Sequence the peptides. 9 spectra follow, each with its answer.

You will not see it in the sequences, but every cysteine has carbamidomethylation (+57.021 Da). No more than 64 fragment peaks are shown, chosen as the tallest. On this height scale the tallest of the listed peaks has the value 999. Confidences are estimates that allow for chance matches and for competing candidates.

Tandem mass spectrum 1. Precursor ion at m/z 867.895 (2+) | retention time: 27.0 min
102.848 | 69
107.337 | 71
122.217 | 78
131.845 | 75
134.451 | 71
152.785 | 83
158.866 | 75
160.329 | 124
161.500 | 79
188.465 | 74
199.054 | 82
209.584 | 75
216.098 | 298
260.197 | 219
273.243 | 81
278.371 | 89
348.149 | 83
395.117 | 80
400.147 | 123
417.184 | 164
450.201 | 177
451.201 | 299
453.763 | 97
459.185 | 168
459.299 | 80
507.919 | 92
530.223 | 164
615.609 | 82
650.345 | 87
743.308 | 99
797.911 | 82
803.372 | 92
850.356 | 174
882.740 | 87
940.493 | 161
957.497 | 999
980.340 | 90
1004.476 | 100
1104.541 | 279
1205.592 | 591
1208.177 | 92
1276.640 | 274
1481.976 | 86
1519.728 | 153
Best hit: NTDQATM[+15.9949]PDNTAAQKL, probable, 90%
Elemental formula: C69H115N21O29S
Fragment ions:
216.098	b2
260.197	y2
417.184	int. ATM[+15.9949]P
459.185	b4
459.299	y4
530.223	b5
957.497	y9
1104.541	y10
1205.592	y11
1276.640	y12
1519.728	y14

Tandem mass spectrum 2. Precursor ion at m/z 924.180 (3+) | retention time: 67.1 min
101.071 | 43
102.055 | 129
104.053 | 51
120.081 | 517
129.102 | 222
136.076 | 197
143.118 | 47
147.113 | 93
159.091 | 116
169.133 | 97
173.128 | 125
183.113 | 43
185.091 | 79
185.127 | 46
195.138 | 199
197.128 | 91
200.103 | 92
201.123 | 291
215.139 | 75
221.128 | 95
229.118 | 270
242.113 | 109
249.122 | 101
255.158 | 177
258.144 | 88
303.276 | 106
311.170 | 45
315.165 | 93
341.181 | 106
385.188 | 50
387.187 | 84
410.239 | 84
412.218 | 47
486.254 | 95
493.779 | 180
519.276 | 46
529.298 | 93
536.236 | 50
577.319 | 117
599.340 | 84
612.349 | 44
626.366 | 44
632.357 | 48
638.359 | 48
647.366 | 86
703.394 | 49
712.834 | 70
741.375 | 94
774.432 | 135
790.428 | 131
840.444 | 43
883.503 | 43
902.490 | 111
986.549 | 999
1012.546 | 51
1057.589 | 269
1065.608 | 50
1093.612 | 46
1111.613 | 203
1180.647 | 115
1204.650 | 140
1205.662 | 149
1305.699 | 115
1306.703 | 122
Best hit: [+42.0106]-GRVETGVLKPGMVVTFAPVNVTTEVK, probable, 90%
Elemental formula: C124H208N32O37S
Fragment ions:
102.055	immonium E
104.053	immonium M
120.081	immonium F
129.102	y1-H2O
147.113	y1
258.144	int. TGV
311.170	int. PVN
315.165	int. NVT
385.188	int. PGMV
387.187	int. VETG
410.239	int. PVNV
493.779	y9++
529.298	y10++
577.319	y5
790.428	y7
986.549	y9
1057.589	y10
1093.612	y21++
1204.650	y11
1205.662	y11 isotope
1305.699	y12
1306.703	y12 isotope

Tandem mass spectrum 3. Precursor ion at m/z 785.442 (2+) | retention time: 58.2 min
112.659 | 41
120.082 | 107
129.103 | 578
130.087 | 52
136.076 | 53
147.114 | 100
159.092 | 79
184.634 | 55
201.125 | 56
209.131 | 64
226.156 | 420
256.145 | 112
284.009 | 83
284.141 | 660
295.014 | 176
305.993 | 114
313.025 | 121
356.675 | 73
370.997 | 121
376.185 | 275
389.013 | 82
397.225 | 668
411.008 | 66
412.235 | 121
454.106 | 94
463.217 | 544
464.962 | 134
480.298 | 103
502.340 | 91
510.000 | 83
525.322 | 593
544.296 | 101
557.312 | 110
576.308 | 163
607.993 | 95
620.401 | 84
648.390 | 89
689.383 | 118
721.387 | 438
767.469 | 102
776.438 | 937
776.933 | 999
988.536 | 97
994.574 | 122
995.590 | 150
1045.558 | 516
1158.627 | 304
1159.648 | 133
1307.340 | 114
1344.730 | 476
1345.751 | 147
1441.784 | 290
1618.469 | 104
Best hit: KPWLGEGILLSGGDK, secure, 99%
Elemental formula: C72H116N18O21
Fragment ions:
129.103	y1-H2O
130.087	y1-NH3
147.114	y1
159.092	immonium W
201.125	int. LS
209.131	b2-NH3
226.156	b2
256.145	int. PW-CO
284.141	int. PW
376.185	y4
397.225	int. PWL
412.235	b3
463.217	y5
525.322	b4
576.308	y6
689.383	y7
721.387	y14++
776.438	prec-H2O++
776.933	prec-NH3++
988.536	y10
994.574	b9
1045.558	y11
1158.627	y12
1344.730	y13
1441.784	y14

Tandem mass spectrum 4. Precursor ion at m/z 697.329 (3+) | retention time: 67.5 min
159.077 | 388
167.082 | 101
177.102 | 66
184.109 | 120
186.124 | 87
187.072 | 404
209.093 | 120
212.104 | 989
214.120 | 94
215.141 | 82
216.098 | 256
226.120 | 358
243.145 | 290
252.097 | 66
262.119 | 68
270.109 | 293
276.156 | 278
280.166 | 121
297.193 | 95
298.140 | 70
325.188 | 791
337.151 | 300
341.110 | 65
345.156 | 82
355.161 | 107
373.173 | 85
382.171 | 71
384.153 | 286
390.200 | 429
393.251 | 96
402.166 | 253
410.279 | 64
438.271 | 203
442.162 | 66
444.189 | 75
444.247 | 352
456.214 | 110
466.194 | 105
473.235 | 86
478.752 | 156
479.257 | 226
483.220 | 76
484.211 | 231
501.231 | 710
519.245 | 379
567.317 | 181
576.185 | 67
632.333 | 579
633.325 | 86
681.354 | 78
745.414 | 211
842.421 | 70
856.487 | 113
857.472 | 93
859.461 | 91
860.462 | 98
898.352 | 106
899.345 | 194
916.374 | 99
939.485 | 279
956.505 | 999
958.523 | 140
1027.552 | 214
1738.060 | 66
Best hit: DATNVGDEGGFAPNILENKE, secure, 99%
Elemental formula: C88H136N24O35
Fragment ions:
159.077	a2
184.109	int. PN-CO
186.124	int. NV-CO
187.072	b2
212.104	int. PN
214.120	int. NV
216.098	int. TN
243.145	int. NK
262.119	int. GGF
270.109	b3-H2O
276.156	y2
325.188	int. PNI
373.173	y3-NH3
384.153	b4-H2O
390.200	y3
402.166	b4
438.271	int. PNIL
473.235	a5
478.752	y8++
483.220	b5-H2O
484.211	b5-NH3
501.231	b5
519.245	y4
567.317	int. PNILE
632.333	y5
745.414	y6
842.421	y7-NH3
859.461	y7
860.462	y7 isotope
898.352	b10-H2O
899.345	b10-NH3
916.374	b10
939.485	y8-NH3
956.505	y8
1027.552	y9

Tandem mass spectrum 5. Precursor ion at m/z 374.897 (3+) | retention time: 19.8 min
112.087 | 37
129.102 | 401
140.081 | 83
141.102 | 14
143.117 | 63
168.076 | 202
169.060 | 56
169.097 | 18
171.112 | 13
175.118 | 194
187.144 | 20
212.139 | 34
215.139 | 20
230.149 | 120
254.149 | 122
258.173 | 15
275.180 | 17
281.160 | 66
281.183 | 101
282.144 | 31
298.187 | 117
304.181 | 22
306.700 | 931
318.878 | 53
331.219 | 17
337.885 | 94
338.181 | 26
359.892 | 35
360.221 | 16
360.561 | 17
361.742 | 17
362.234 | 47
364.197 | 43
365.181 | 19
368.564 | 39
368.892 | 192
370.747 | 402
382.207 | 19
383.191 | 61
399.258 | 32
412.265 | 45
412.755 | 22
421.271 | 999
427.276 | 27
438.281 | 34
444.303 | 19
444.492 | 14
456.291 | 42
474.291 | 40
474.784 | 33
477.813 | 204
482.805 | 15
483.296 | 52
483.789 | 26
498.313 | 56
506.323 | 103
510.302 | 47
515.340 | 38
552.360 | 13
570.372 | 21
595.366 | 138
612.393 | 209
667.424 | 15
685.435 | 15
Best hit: [-17.0265]-QGITKPAIRR, secure, 99%
Elemental formula: C49H87N17O13
Fragment ions:
112.087	immonium R-NH3
141.102	int. PA-CO
143.117	int. GI-CO
169.060	b2
169.097	int. PA
171.112	int. GI
175.118	y1
187.144	int. IT-CO
212.139	int. TK-H2O
215.139	int. IT
230.149	int. TK
254.149	a3
258.173	y4++
281.183	y7+++
282.144	b3
298.187	y5-NH3++
306.700	y5++
318.878	y8+++
331.219	y2
337.885	y9+++
362.234	y6-NH3++
365.181	b4-H2O
368.892	prec-H2O+++
370.747	y6++
383.191	b4
412.265	y7-H2O++
412.755	y7-NH3++
421.271	y7++
427.276	y3-NH3
438.281	int. PAIR
444.303	y3
474.784	b9++
477.813	y8++
498.313	y4-NH3
506.323	y9++
515.340	y4
595.366	y5-NH3
612.393	y5

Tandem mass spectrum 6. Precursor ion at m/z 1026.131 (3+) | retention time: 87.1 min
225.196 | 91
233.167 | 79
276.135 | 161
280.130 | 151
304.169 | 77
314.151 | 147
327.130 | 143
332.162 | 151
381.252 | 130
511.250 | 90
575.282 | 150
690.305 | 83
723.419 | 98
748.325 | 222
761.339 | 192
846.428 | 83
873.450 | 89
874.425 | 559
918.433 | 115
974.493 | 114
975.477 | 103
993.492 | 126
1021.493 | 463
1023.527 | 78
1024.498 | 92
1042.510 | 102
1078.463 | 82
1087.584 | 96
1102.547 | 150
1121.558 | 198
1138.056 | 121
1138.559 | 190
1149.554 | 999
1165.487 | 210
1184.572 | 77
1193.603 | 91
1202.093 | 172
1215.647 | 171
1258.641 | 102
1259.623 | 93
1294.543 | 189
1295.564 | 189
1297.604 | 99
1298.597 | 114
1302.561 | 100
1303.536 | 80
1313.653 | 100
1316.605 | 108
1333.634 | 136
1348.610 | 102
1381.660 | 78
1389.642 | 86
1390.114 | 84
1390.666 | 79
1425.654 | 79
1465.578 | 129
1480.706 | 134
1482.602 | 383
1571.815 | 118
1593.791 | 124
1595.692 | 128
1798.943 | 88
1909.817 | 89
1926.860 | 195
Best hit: FRCPEALFQPSFLGMESCGIHETTFN as its M+1 isotope, probable, 90%
Elemental formula: C136H199N35O41S3
Fragment ions:
276.135	int. FQ
280.130	y2
314.151	int. PSF-H2O
332.162	int. PSF
511.250	b8++
575.282	b9++
690.305	b5
748.325	y6
761.339	b6
846.428	a7
874.425	b7
918.433	y8
1021.493	b8
1078.463	y9
1121.558	a9
1149.554	b9
1165.487	y10
1294.543	y11
1316.605	b11-NH3
1333.634	b11
1389.642	b24-H2O++
1390.114	b24-NH3++
1465.578	y13-NH3
1480.706	b12
1482.602	y13
1593.791	b13
1595.692	y14
1909.817	y17-NH3
1926.860	y17

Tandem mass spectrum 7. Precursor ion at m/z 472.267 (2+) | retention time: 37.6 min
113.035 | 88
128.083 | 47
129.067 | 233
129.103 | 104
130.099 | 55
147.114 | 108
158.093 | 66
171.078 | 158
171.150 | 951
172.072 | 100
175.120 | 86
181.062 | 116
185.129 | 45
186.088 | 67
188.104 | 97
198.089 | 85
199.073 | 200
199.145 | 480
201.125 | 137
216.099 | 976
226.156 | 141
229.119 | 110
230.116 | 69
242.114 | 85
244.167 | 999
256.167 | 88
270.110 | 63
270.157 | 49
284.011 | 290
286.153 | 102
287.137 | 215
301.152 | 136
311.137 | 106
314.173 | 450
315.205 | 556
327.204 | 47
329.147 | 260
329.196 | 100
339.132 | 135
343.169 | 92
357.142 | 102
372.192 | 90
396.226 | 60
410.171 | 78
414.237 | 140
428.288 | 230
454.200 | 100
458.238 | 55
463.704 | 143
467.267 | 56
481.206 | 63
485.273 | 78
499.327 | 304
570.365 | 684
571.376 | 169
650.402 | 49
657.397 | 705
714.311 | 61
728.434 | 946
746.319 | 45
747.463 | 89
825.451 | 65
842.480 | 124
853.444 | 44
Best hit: TNASAAIAPK, secure, 99%
Elemental formula: C40H70N12O14
Fragment ions:
129.103	y1-H2O
147.114	y1
158.093	int. NA-CO
185.129	int. AI
186.088	int. NA
188.104	a2
198.089	b2-H2O
199.073	b2-NH3
216.099	b2
226.156	y2-H2O
230.116	int. ASA
244.167	y2
256.167	int. AAI
270.110	b3-NH3
287.137	b3
301.152	int. ASAA
315.205	y3
327.204	int. AAIA
357.142	b4-NH3
428.288	y4
499.327	y5
570.365	y6
657.397	y7
728.434	y8
825.451	y9-NH3
842.480	y9

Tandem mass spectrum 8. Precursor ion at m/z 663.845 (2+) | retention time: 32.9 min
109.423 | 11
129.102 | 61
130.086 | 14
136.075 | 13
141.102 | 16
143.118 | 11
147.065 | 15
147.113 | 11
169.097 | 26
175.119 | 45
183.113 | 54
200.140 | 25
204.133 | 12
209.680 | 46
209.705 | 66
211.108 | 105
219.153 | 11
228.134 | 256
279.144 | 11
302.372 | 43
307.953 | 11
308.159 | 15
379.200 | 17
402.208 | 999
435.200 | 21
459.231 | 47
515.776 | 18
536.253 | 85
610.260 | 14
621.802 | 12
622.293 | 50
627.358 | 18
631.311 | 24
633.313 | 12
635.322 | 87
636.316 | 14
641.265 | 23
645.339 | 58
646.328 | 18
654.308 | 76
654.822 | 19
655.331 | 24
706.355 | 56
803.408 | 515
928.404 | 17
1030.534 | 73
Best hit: [+43.0058]-PRLNPAVTCAGK, probable, 90%
Elemental formula: C55H95N19O17S
Fragment ions:
129.102	y1-H2O
130.086	y1-NH3
141.102	int. PA-CO
147.113	y1
169.097	int. PA
200.140	int. LN-CO
204.133	y2
228.134	int. LN
402.208	y8++
435.200	y4
459.231	y9++
515.776	y10++
536.253	y5
635.322	y6
655.331	prec-NH3++
706.355	y7
803.408	y8
1030.534	y10

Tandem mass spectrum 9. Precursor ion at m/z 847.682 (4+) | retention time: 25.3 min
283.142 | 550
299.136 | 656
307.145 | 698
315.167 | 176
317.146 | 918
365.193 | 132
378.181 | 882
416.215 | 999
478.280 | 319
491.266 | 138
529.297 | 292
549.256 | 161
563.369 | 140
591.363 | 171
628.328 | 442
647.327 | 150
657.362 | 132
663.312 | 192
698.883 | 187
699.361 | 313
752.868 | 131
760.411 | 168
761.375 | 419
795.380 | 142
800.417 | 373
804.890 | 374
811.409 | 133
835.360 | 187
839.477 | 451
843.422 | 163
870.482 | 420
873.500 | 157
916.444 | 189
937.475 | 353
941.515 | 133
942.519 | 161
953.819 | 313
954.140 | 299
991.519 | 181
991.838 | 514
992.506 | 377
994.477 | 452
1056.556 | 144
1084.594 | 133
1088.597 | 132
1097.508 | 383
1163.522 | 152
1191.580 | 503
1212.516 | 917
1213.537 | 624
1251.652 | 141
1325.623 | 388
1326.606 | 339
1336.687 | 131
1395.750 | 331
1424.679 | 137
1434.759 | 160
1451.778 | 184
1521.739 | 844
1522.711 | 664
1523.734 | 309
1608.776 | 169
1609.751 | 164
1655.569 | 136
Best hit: TSQVIILNHPGQISAGYSPVIDCHTAHIACK, secure, 99%
Elemental formula: C147H235N43O45S2
Fragment ions:
283.142	int. PGQ
299.136	b3-H2O
307.145	y2
315.167	int. SQV
317.146	b3
365.193	int. LNH
378.181	y3
416.215	b4
478.280	int. ILNH
491.266	y4
529.297	b5
549.256	y9++
628.328	y5
663.312	y11++
699.361	y6
752.868	y13-NH3++
761.375	y13++
800.417	y7
804.890	y14++
843.422	prec-NH3++++
937.475	y8
953.819	y26+++
991.519	y27+++
1088.597	b21++
1097.508	y9
1191.580	y22++
1212.516	y10
1325.623	y11
1336.687	b25-NH3++
1424.679	y12
1521.739	y13
1608.776	y14

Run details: Taxonomy: Homo sapiens. Tandem mass spectra were obtained by HCD.